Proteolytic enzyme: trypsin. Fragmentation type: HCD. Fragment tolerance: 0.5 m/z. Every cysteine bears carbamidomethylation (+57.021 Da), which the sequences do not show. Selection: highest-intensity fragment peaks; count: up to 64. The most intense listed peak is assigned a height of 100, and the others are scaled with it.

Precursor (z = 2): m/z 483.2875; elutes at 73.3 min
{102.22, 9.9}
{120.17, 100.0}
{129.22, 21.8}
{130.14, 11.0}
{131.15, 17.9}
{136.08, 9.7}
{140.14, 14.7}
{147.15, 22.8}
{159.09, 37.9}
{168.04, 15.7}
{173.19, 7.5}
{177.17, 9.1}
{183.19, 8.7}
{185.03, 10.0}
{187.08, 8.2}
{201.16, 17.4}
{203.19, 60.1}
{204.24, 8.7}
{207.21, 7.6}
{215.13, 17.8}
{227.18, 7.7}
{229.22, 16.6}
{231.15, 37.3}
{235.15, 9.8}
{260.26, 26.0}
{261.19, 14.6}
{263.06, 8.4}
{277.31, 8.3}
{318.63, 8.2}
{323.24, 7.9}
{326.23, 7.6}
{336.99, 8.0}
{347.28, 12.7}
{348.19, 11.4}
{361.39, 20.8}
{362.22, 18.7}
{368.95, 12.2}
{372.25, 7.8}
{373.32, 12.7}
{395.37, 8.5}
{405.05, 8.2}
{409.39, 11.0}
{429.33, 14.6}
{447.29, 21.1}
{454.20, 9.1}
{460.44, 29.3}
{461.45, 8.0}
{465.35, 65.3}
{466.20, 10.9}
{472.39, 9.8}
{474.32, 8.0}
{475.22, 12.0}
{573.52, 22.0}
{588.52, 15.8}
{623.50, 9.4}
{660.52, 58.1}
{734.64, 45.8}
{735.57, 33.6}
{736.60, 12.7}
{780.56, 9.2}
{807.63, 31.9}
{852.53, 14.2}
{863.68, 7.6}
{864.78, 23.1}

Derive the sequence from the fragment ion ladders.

Precursor neutral mass is 964.560 Da (m/z 483.2875, charge state 2+).

y series | from C-terminus | start H2O + H+ (19.018):
y1 147.15: +128.13 = K/Q
y2 260.26: +113.11 = L/I
y3 361.39: +101.13 = T
y4 460.44: +99.05 = V
y5 573.52: +113.08 = L/I
y6 660.52: +87.00 = S
y7 807.63: +147.11 = F
Difference between MH+ and the last y ion: 157.94 = a mass that would fit A + S, or G + T

So far the sequence reads {157.94}FSLVTL(K/Q), with masses in place of the unread parts. Any L could be I.

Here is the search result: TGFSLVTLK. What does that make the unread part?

- TG: calculated 158.069, observed 157.94
Total: 964.559 Da calculated, 964.560 Da from the precursor.

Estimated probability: 99%
Ions assigned:
- 120.17: immonium F
- 129.22: y1-H2O
- 131.15: a2
- 147.15: y1
- 159.09: b2
- 231.15: y4²⁺
- 260.26: y2
- 361.39: y3
- 460.44: y4
- 461.45: y4 13C
- 474.32: precursor-H2O²⁺
- 573.52: y5
- 660.52: y6
- 807.63: y7